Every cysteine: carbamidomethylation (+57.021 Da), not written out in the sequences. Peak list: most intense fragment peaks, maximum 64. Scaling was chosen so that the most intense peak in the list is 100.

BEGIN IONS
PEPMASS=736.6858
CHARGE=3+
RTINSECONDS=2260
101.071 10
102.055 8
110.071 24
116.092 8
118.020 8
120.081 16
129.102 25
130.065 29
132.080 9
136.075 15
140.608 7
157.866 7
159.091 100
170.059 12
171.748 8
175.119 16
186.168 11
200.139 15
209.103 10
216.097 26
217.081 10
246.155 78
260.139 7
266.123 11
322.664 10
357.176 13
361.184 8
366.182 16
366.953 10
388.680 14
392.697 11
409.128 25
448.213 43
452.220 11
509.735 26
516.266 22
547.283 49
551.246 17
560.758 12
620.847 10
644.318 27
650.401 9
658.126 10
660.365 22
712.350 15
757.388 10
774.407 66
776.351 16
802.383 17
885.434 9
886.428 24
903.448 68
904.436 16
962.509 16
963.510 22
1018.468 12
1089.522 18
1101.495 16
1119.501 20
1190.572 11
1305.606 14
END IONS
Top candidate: AHGHLQSATDTWENLVSDAR, probability 99%
Modifications: none
Chemical formula: C93H142N30O33
Theoretical neutral mass: 2207.0356 Da
Precursor error: +0.0 ppm
Neutral mass: 2207.036 Da
Fragment matches: 159.091 [imm(W)] | 246.155 [y2] | 903.448 [b9] | 774.407 [y7] | 547.283 [y5] | 448.213 [y4] | 644.318 [b6] | 509.735 [b10++] | 216.097 [y4-NH3++] | 886.428 [b9-NH3] | 110.071 [imm(H)] | 660.365 [y6] | 516.266 [b5] | 1119.501 [b11] | 1089.522 [y9] | 802.383 [b8] | 1101.495 [b11-H2O] | 175.119 [y1] | 366.182 [b7++] | 1305.606 [b12] | 357.176 [b7-H2O++] | 1018.468 [b10] | 452.220 [b9++] | 392.697 [b8-H2O++] | 266.123 [b3] | 1190.572 [y10] | 209.103 [b2] | 101.071 [imm(Q)] | 757.388 [y7-NH3] | 322.664 [b6++] | 217.081 [TD internal] | 885.434 [b9-H2O] | 361.184 [y3] | 102.055 [imm(E)]

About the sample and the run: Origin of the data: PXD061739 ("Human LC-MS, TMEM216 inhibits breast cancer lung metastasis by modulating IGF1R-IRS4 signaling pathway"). The sample material stems from Homo sapiens. Recorded for this sample: strain: 293FT; material: cells; genotype: Flag-TMEM216 expression; treatment: Flag pull-down, bait TMEM216; extract: anti-Flag affinity eluate, SDS-PAGE gel band. Proteolysis was carried out with trypsin. MS/MS on Q Exactive, fragmentation by HCD.